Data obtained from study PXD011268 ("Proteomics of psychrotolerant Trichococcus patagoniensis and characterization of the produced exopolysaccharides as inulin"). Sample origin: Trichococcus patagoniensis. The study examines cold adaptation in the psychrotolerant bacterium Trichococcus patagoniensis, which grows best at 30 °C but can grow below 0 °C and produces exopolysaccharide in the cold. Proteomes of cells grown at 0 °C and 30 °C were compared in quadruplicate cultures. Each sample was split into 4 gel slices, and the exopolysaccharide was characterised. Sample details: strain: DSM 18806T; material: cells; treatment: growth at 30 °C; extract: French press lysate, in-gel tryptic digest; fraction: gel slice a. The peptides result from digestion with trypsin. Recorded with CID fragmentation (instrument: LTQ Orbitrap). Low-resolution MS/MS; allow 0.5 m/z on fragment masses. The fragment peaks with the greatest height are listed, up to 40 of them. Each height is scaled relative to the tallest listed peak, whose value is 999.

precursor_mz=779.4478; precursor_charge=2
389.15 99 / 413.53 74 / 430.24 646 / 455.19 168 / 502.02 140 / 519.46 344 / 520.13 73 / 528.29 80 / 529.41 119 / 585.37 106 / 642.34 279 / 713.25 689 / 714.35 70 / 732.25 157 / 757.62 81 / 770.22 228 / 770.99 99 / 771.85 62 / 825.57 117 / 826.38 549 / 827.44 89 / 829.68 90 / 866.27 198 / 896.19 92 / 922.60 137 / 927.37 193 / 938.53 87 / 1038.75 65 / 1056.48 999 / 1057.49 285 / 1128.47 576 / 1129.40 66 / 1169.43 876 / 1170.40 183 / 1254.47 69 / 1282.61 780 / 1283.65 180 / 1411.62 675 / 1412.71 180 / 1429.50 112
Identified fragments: 389.15 [y3+], 732.25 [y6+], 1128.47 [y10+], 430.24 [b4+], 642.34 [b6+], 713.25 [b7+], 826.38 [b8+], 413.53 [b8++], 927.37 [b9+], 1056.48 [b10+], 1169.43 [b11+], 585.37 [b11++], 1282.61 [b12+], 1411.62 [b13+], 1254.47 [a12+], 770.22 [prec-H2O++], 827.44 [b8+ M+1], 1057.49 [b10+ M+1], 1129.40 [y10+ M+1], 1170.40 [b11+ M+1], 1283.65 [b12+ M+1], 1412.71 [b13+ M+1]
Best hit: RASDVLAITEILEK [99%]
Elemental formula: C68H120N18O23
Theoretical neutral mass: 1556.8774 Da
Precursor mass error: +2.4 ppm
Backbone bonds with an ion: 9 of 13
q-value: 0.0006
Protein: Pyruvate kinase (C8U37_10753, A0A2T5ILI6)
Precursor neutral mass: 1556.881 Da
Order taken from the database: R1-D4, V5-L6